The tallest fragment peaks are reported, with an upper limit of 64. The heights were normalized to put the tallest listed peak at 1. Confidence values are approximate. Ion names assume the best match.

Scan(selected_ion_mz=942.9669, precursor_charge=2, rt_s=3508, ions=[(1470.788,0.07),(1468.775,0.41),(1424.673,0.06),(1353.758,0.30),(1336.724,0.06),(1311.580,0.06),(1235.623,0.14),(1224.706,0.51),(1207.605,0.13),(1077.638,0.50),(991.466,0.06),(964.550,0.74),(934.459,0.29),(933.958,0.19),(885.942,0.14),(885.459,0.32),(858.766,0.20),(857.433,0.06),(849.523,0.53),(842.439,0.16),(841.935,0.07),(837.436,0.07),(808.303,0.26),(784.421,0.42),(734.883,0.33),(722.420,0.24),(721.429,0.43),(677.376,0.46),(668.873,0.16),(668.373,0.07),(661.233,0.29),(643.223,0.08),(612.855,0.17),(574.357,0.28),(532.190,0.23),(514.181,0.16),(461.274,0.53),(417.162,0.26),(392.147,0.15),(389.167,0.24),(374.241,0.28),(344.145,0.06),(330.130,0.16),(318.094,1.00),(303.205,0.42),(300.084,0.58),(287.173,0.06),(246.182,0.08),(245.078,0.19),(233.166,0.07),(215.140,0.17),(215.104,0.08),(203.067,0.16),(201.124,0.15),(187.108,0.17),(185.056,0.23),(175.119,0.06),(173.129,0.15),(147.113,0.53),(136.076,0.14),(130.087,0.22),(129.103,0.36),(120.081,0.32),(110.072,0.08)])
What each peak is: Imm-F at 120.081, y1-H2O at 129.103, y1-NH3 at 130.087, y1 at 147.113, internal-LS-CO at 173.129, b2-H2O at 185.056, internal-DV-CO at 187.108, internal-LS at 201.124, b2 at 203.067, internal-DV at 215.104, internal-DE at 245.078, y2 at 246.182, b3-H2O at 300.084, y3 at 303.205, b3 at 318.094, internal-DVD at 330.130, internal-VDE at 344.145, y4 at 374.241, a4 at 389.167, internal-DEF at 392.147, b4 at 417.162, y5 at 461.274, b5-H2O at 514.181, b5 at 532.190, y6 at 574.357, y11++ at 612.855, b6-H2O at 643.223, b6 at 661.233, y12-H2O++ at 668.373, y12++ at 677.376, y7 at 721.429, y13++ at 734.883, y14++ at 784.421, b7 at 808.303, y15++ at 841.935, y8 at 849.523, y16++ at 885.459, prec-H2O++ at 933.958, prec-NH3++ at 934.459, y9 at 964.550, y10 at 1077.638, y11 at 1224.706, b11 at 1311.580, y12-NH3 at 1336.724, y12 at 1353.758, b12 at 1424.673, y13 at 1468.775
Match: DSDVDEFLDKFLSAGVK (high)
Chemical formula: C84H129N19O30
Calculated monoisotopic mass: 1883.9153 Da
Residues whose order the peaks leave open: none

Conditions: Taxonomy: Homo sapiens. How were the ions fragmented? By HCD.